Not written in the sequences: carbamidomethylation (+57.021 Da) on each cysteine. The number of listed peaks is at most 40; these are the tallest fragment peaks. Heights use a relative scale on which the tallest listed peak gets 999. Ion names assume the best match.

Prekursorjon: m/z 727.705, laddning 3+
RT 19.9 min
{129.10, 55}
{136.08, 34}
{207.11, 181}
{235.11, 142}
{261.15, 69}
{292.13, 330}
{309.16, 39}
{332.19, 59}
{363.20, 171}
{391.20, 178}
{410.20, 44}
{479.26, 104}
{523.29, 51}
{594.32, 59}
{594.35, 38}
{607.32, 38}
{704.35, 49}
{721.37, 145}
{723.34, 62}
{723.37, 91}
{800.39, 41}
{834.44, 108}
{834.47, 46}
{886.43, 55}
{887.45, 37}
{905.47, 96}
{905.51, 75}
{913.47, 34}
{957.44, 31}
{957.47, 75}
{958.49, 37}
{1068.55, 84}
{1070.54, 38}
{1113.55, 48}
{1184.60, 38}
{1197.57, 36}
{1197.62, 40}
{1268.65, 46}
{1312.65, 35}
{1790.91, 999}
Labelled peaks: 261.15 (y2), 332.19 (y3), 479.26 (y4), 607.32 (y5), 721.37 (y6), 834.44 (y7), 905.47 (y8), 1068.55 (y9), 1197.57 (y10), 1268.65 (y11), 1790.91 (y16), 235.11 (b2), 292.13 (b3), 391.20 (b4), 800.39 (b8), 913.47 (b9), 1113.55 (b11), 129.10 (y1-H2O), 704.35 (y6-NH3), 887.45 (y16-NH3²⁺), 207.11 (a2), 363.20 (a4), 309.16 (internal PPN), 523.29 (internal PPNTL), 136.08 (immonium Y)
Sequence: SFGVPPNTLAEYALNQFANK, 99%
Modifications: none | Formula: C100H149N25O30 | Calculated mass: 2180.0902 Da | Bond coverage: 14 of 19 | Measured neutral mass: 2180.093 Da

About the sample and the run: For digestion, trypsin was used. Tandem mass spectra were obtained on TripleTOF 5600.